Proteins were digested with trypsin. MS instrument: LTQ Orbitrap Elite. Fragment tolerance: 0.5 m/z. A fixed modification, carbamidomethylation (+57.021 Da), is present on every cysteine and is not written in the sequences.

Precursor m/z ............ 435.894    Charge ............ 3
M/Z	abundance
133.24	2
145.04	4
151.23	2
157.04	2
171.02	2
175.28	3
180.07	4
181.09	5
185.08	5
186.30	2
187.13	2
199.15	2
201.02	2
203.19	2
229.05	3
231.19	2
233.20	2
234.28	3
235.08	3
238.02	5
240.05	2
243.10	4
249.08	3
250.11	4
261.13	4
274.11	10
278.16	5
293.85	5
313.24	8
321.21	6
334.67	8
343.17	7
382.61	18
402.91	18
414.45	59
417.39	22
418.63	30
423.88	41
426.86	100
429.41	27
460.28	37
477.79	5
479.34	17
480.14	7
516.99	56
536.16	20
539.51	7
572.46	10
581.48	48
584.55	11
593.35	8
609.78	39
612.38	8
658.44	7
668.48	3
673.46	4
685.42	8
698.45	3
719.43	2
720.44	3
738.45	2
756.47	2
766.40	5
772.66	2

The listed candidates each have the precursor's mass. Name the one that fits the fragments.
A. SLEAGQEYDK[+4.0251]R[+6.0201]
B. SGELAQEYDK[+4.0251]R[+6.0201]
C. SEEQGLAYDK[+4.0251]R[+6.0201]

B, peptide SGELAQEYDK[+4.0251]R[+6.0201].

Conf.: 99%
Annotated peaks: 181.09 = y1; 313.24 = y2; 720.44 = y5; 460.28 = y7++; 516.99 = y8++; 581.48 = y9++; 609.78 = y10++; 145.04 = b2; 274.11 = b3; 572.46 = y9-H2O++